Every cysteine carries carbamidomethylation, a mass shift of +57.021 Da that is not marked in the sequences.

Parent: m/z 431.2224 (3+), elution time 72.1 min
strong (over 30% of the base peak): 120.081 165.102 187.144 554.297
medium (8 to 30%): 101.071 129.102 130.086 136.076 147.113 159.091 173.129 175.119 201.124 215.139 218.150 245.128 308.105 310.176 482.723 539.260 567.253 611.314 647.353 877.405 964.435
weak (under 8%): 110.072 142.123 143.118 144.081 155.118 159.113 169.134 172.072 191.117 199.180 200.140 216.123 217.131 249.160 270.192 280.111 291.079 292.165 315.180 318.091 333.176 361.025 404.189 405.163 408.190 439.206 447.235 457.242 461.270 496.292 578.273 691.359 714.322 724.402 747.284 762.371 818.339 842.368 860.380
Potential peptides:
  TILSDDWKDAK (firm, 99%)
PTMs: none
Molecular formula: C57H90N14O20
Theoretical neutral mass: 1290.6456 Da
Explained intensity: 43%
Bonds covered: 9 of 10
Protein: Contactin-1 (Cntn1, P12960)
Species: Mus musculus
Neutral mass: 1290.645 Da
Interpreted peaks: 129.10: y1-H2O; 130.09: y1-NH3; 147.11: y1; 159.09: immonium W; 187.14: a2; 200.14: y2-H2O; 201.12: y2-NH3; 215.14: b2; 218.15: y2; 318.09: SDD internal; 333.18: y3; 439.21: y7 2+; 461.27: y4; 482.72: y8 2+; 539.26: y9 2+; 647.35: y5; 762.37: y6; 860.38: y7-NH3; 877.41: y7; 964.44: y8

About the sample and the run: The material is from Mus musculus. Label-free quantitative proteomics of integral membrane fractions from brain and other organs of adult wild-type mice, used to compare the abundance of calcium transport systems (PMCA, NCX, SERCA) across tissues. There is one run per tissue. The sample: genotype: wild type; material: forebrain; extract: integral membrane fraction (carbonate-extracted); time: adult. Digestion of the proteins employed trypsin.